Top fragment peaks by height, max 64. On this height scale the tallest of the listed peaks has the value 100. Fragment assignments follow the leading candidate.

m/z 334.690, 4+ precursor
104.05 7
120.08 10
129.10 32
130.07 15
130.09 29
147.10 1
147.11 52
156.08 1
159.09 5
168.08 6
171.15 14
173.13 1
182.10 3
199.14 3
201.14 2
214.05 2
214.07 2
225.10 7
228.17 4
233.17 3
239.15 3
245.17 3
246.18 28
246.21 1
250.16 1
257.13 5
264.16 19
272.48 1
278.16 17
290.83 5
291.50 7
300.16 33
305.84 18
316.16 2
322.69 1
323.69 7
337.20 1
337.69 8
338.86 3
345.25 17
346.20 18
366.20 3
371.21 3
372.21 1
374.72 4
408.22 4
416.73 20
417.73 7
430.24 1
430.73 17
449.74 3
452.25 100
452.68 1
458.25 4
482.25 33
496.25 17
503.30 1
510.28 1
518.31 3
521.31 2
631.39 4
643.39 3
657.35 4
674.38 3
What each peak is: 147.11 is y1+ +K, 246.18 is y2+ +V, 345.25 is y3+ +V, 173.13 is y3++, 371.21 is b3+ +VRD, 264.16 is b4++ +R, 674.38 is b5+ +F, 337.69 is b5++, 430.73 is b6++ +W, 496.25 is b7++ +M, 129.10 is y1-H2O+, 130.09 is y1-NH3+, 228.17 is y2-H2O+, 239.15 is b2-NH3+, 120.08 is b2-NH3++, 510.28 is b4-NH3+, 657.35 is b5-NH3+, 104.05 is immonium M, 159.09 is immonium W
Match: VRDRFWMVVK, firm
Chemical formula: C62H98N18O13S; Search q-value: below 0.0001; Measured neutral mass: 1334.731 Da; Order not shown by the fragments: V1-D3

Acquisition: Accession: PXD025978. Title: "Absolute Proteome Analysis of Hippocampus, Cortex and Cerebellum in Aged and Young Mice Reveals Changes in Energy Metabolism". The sample comes from Mus musculus. Protease used: trypsin. Fragment spectra were generated by HCD and measured on Q Exactive HF.